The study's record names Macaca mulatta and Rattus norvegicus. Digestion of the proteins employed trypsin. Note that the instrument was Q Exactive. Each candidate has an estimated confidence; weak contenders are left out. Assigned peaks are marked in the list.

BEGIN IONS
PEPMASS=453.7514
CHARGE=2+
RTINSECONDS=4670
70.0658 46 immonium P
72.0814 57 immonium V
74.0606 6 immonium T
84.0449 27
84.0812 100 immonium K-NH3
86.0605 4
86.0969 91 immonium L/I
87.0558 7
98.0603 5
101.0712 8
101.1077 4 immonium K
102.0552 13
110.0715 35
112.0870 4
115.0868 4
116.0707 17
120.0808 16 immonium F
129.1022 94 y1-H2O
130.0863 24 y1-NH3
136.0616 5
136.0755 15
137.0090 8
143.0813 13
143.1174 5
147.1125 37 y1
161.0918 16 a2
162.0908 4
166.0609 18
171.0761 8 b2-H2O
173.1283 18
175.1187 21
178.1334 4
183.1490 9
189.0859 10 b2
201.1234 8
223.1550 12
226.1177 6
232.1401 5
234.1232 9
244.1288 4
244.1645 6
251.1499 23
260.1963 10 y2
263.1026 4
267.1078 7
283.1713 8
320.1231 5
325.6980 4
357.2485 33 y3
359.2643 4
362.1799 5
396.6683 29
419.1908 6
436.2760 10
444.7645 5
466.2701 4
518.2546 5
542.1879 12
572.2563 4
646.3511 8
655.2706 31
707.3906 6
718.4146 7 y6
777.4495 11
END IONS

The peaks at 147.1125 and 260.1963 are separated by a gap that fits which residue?
The gap is 113.0838, which matches leucine or isoleucine (L/I), residue mass 113.0841.

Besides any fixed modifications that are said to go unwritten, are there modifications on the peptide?
No, nothing to report.

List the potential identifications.
STDFVPIK
Match confidence: good, 95%
Alternative assignments: none

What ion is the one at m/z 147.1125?
The peak at m/z 147.1125 is y1: the last residue (K), charge 1+.

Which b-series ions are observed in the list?
b2.